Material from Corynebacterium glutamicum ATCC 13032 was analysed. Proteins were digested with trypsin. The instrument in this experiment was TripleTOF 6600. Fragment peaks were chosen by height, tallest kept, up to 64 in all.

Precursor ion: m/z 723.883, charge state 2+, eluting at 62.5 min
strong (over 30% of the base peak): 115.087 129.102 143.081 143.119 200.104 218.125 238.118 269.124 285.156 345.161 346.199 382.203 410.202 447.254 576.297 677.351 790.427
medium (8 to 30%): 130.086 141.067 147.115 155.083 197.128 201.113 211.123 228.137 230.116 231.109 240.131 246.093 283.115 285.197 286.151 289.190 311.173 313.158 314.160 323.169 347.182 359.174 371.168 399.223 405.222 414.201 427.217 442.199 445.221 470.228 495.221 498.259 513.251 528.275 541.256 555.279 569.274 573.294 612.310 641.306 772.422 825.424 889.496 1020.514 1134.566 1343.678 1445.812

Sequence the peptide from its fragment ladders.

The precursor at m/z 723.883 with charge 2+ has a neutral mass of 1445.751 Da.

Reading from the C-terminal end, the y series starts at water plus a proton (19.018):
y1 147.115: +128.097 = K
y3 289.190: +142.075 = perhaps A + A
y5 447.254: +158.064 = maybe A + S, or G + T; order not shown
y6 576.297: +129.043 = E
y7 677.351: +101.054 = T
y8 790.427: +113.076 = L/I
y9 889.496: +99.069 = V
y11 1134.566: +245.070 = maybe M + N; order not shown
Between the last y ion and the whole peptide (MH+): 312.19 = perhaps R + R

Series: b; read from: N-terminus; start: a proton (1.007):
b2 143.081: +142.074 = perhaps A + A
b3 200.104: +57.023 = G

Between the cleavages of b 200.104 and y 1134.566, by the precursor mass: 113.10 = L/I

Result: <142.074>GL<245.070>VLTE<158.064><142.075>K, incomplete where a mass is shown. Read L as L or I.

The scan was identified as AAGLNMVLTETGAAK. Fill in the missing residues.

AA accounts for the 142.074 gap (calc. 142.074).
NM accounts for the 245.070 gap (calc. 245.083).
TG accounts for the 158.064 gap (calc. 158.069).
AA accounts for the 142.075 gap (calc. 142.074).
Its calculated mass is 1445.755 Da, and the precursor gives 1445.751.

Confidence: 99%
Interpreted peaks:
mz,ion
115.09,a2
129.10,y1-H2O
130.09,y1-NH3
143.08,b2
147.12,y1
200.10,b3
285.16,internal GLN
289.19,y3
345.16,internal NMV
359.17,internal LNM
410.20,b5-NH3
447.25,y5
576.30,y6
677.35,y7
772.42,y8-H2O
790.43,y8
889.50,y9
1134.57,y11